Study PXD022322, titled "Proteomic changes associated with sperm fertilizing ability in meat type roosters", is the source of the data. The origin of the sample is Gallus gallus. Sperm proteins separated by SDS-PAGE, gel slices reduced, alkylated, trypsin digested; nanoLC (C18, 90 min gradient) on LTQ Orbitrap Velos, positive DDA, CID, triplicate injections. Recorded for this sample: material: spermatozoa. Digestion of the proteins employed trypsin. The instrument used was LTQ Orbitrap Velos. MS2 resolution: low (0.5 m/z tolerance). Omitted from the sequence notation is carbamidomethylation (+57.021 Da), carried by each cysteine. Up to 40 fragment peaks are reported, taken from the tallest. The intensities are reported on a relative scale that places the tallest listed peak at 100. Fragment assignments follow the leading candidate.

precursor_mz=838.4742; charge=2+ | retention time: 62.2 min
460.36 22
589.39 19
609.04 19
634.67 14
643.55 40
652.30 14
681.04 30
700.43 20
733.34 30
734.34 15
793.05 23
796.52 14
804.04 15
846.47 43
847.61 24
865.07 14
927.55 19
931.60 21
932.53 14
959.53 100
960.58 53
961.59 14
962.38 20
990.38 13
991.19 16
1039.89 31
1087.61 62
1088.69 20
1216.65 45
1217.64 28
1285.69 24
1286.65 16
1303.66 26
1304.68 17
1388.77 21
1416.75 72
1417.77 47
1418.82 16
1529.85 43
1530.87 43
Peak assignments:
m/z 460.36: y4
m/z 589.39: y5 +E
m/z 681.04: y11^2+
m/z 733.34: b6
m/z 846.47: b7 +I
m/z 959.53: b8 +L
m/z 1087.61: b9 +Q
m/z 1216.65: b10 +E
m/z 609.04: b10^2+
m/z 1303.66: b11 +S
m/z 1416.75: b12 +L
m/z 1529.85: b13 +I
m/z 700.43: y6-NH3
m/z 1285.69: b11-H2O
m/z 1388.77: a12
m/z 734.34: b6 isotope
m/z 847.61: b7 isotope
m/z 960.58: b8 isotope
m/z 1088.69: b9 isotope
m/z 1217.64: b10 isotope
m/z 1304.68: b11 isotope
m/z 1417.77: b12 isotope
m/z 1530.87: b13 isotope
Candidate: SVERFNILQESLIK
Confidence in the match: confident
Mods: none; Calculated mass: 1674.9305 Da; Intensity explained: 72%; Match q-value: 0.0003; Precursor neutral mass: 1674.934 Da; Residues whose order the peaks leave open: S1-E3, R4-N6